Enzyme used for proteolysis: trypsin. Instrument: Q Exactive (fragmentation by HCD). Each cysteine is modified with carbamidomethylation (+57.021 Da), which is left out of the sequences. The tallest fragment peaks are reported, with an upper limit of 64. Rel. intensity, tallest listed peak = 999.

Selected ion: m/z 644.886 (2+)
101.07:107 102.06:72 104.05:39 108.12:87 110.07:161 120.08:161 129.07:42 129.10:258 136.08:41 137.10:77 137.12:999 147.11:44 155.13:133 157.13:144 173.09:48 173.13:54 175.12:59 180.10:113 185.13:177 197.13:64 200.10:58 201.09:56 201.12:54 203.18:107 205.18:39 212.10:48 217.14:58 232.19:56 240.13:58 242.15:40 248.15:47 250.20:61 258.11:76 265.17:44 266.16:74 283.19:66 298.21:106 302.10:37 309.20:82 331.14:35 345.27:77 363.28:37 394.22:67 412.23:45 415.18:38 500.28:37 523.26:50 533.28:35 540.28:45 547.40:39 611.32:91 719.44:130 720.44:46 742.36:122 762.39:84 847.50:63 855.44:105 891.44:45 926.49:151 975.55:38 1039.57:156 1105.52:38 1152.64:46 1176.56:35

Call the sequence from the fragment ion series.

For precursor m/z 644.886 and charge 2+: neutral mass 1287.757 Da.

y series, C-terminal residue first, counted from water plus a proton (19.018):
y1 155.13: +136.11 = K(+8.01)
y2 283.19: +128.06 = Q
y3 412.23: +129.04 = E
y4 540.28: +128.05 = Q
y5 611.32: +71.04 = A
y6 742.36: +131.04 = M
y7 855.44: +113.08 = L/I
y8 926.49: +71.05 = A
y9 1039.57: +113.08 = L/I
y10 1152.64: +113.07 = L/I
Delta mass, final y ion to intact peptide (MH+): 136.12 = K(+8.01)

b ladder, read from the N-terminal end, beginning with a proton (1.007):
b ion 250.20: +249.19 = a gap that this step does not resolve
b ion 363.28: +113.08 = L/I
b ion 547.40: +184.12 = possibly A + L/I

The peptide K(+8)LLALMAQEQK(+8) is the match, with a theoretical mass of 1287.756 Da. Telling L from I takes more than these masses.

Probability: 0.99
Assignments: 155.13 is y1 | 283.19 is y2 | 412.23 is y3 | 540.28 is y4 | 611.32 is y5 | 742.36 is y6 | 855.44 is y7 | 926.49 is y8 | 1039.57 is y9 | 1152.64 is y10 | 250.20 is b2 | 363.28 is b3 | 547.40 is b5 | 137.12 is y1-H2O | 265.17 is y2-H2O | 266.16 is y2-NH3 | 394.22 is y3-H2O | 523.26 is y4-NH3 | 232.19 is b2-H2O | 345.27 is b3-H2O | 298.21 is internal LLA | 331.14 is internal MAQ | 101.07 is Q immonium | 102.06 is E immonium | 104.05 is M immonium